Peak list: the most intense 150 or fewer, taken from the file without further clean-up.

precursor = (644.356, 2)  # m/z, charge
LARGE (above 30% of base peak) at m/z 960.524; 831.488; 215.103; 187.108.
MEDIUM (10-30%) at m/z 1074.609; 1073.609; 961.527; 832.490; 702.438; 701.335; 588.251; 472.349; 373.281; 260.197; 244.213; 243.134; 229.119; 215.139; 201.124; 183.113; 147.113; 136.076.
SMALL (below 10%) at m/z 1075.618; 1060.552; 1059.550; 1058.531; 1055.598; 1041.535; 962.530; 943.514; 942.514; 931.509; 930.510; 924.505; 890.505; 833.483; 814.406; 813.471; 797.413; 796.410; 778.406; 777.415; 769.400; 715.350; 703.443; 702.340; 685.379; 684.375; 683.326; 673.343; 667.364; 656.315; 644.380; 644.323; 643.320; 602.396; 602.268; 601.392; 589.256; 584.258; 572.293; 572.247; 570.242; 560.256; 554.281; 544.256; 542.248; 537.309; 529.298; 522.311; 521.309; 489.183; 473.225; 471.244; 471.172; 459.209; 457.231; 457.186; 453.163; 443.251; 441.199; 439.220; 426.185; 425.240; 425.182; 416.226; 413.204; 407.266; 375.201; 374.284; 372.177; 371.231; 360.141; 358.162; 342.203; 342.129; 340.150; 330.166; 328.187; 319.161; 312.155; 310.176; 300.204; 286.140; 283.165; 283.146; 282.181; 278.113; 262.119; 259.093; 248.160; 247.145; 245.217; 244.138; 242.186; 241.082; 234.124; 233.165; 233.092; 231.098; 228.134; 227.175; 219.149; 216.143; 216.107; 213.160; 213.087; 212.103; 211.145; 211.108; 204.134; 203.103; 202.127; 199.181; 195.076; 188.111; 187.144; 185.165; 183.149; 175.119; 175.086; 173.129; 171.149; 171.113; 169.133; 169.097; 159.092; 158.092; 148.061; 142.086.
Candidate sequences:
#1 DVIEETEVLLK (confidence 99%)
Modifications: none; Molecular formula: C57H98N12O21; Calculated monoisotopic mass: 1286.6969 Da; Bonds covered: 9 of 10; From protein: Phosphopantothenoylcysteine decarboxylase/phosphopantothenate--cysteine ligase, putative (EHI_164490, C4M1T0); Species: Entamoeba histolytica; Stretches of unproven order: D1-V2
Peak labels: y1 = 147.113 | internal VI-28 = 185.165 | a2 = 187.108 | a2 M+1 = 188.111 | internal LL-28 = 199.181 | internal EV-28 = 201.124 | internal EV-28 M+1 = 202.127 | internal ET-28 = 203.103 | internal EV-18 = 211.108 | internal ET-18 = 213.087 | internal VI = 213.160 | b2 = 215.103 | internal IE-28 = 215.139 | b2 M+1 = 216.107 | internal IE-28 M+1 = 216.143 | internal LL = 227.175 | internal EV = 229.119 | internal ET = 231.098 | internal EE-18 = 241.082 | y2-18 = 242.186 | internal IE = 243.134 | internal IE M+1 = 244.138 | internal EE = 259.093 | y2 = 260.197 | b3-18 = 310.176 | internal TEV-18 = 312.155 | b3 = 328.187 | internal TEV = 330.166 | internal EET-18 = 342.129 | internal VIE = 342.203 | internal EET = 360.141 | internal IEE = 372.177 | y3 = 373.281 | y3 M+1 = 374.284 | b4-18 = 439.220 | internal TEVL = 443.251 | b4 = 457.231 | internal ETEV = 459.209 | internal VIEE = 471.244 | y4 = 472.349 | internal IEET = 473.225 | internal EETE = 489.183 | y9(2+) = 537.309 | y5 = 601.392 | y5 M+1 = 602.396 | y6 = 702.438 | y6 M+1 = 703.443 | y7-18 = 813.471 | y7 = 831.488 | y7 M+1 = 832.490 | y8-18 = 942.514 | y8-18 M+1 = 943.514 | y8 = 960.524 | y8 M+1 = 961.527 | y8 M+2 = 962.530 | y9-18 = 1055.598 | y9 = 1073.609 | y9 M+1 = 1074.609 | y9 M+2 = 1075.618

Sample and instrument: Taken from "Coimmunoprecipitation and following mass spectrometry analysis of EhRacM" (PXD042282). Sample: Entamoeba histolytica HM-1:IMSS. The proteins were cleaved with trypsin. Acquisition instrument: Orbitrap Fusion Lumos.